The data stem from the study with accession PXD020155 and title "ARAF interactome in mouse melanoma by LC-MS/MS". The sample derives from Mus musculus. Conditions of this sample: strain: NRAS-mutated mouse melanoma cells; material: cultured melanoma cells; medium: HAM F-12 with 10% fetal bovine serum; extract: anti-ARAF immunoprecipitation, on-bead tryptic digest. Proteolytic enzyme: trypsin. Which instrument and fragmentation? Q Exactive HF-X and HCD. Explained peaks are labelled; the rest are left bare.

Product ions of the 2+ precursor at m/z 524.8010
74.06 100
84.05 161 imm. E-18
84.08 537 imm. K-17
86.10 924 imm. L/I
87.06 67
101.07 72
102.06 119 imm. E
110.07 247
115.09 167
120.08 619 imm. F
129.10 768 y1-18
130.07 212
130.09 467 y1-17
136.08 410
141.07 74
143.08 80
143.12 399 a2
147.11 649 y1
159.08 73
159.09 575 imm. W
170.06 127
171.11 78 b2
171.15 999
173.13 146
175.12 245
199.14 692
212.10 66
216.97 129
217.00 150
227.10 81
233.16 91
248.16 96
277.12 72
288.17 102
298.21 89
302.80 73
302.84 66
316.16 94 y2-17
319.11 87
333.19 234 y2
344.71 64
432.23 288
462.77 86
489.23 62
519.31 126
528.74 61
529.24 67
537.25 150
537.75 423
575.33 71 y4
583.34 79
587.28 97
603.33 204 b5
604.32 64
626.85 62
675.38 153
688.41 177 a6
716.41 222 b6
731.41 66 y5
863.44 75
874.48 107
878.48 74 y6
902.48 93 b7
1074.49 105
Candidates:
#1 GIFREIWK (confidence 0.99)
Modified residues: none
Elemental formula: C51H77N13O11
Calculated monoisotopic mass: 1047.5866 Da
Bonds covered: 6 of 7
Source protein: Pleckstrin homology domain-containing family O member 1 (Plekho1, Q9JIY0)
Protein's organism: Mus musculus
Neutral mass: 1047.587 Da
Residues the ladder does not order: G1-I2